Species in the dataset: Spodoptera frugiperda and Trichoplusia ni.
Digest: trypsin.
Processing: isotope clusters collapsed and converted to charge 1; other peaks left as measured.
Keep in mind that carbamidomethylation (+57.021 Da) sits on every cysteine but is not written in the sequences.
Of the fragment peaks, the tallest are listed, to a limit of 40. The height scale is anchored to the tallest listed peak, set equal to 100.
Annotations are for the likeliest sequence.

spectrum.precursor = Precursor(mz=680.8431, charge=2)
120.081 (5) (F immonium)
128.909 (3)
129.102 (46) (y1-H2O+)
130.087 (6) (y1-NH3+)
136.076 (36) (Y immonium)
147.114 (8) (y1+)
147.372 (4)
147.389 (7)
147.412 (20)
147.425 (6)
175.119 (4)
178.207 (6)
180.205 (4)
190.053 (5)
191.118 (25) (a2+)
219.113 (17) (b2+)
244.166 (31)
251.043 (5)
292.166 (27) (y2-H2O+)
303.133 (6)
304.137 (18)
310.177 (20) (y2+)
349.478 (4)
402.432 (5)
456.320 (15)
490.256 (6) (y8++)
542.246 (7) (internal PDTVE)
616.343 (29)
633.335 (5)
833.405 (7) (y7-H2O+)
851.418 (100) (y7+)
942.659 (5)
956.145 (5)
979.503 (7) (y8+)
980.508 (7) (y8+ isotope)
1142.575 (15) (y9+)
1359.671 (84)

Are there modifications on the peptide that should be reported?
No.

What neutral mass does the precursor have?
It is 1359.672 Da, since (m/z − 1.00728) × 2 gives that value.

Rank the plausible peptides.
1) AFYKPDTVEYK [0.99]

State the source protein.
Protein polybromo-1-like isoform X1 (LOC113494716, A0A7E5VKU4, Trichoplusia ni), residues 122 to 132 (shared; other genes: 1).

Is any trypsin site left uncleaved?
No.

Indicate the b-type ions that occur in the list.
b2.

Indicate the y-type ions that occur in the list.
y1, y2, y7, y8 and y9.